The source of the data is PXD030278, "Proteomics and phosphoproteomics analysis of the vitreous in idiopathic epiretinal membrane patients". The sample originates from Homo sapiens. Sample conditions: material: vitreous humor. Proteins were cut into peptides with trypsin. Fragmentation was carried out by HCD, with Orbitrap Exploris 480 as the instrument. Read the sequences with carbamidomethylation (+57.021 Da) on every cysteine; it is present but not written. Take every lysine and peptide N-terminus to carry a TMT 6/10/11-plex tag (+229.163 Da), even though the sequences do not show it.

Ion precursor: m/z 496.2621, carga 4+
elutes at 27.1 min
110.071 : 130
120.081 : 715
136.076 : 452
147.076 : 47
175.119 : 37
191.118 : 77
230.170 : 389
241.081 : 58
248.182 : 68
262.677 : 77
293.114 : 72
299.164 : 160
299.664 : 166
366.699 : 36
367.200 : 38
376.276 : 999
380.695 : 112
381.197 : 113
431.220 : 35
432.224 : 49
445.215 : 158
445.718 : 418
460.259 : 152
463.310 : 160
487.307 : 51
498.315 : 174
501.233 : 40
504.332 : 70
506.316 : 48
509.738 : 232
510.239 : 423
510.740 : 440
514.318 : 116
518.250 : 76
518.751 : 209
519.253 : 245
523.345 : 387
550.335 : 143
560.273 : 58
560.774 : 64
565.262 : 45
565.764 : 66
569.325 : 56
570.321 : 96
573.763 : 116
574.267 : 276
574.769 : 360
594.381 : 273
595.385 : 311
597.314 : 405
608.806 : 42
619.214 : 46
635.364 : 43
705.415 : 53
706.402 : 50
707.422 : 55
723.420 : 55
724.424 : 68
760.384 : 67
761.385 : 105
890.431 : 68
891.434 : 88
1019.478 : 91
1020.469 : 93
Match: TEHYEEQIEAFK
Assignment confidence: high, 99%
Elemental formula: C84[13C]8H138N18[15N]2O28 | Error: -0.3 ppm | Explained intensity: 49% | Bond coverage: 10 of 11 | Species: Homo sapiens | Measured neutral mass: 1981.019 Da | Residues whose order the peaks leave open: T1-E2
Fragment annotation: 376.276 [y1+], 120.081 [Imm-F], 136.076 [Imm-Y], 597.314 [b3+], 230.170 [intact tag], 523.345 [y2+], 594.381 [y3+], 509.738 [b6++], 299.164 [b3++], 445.215 [b5++], 460.259 [b2+], 110.071 [Imm-H], 573.763 [b7++], 380.695 [b4++], 293.114 [int(YE)], 760.384 [b4+], 569.325 [a3+], 723.420 [y4+], 705.415 [y4-H2O+], 706.402 [y4-NH3+], 506.316 [y2-NH3+]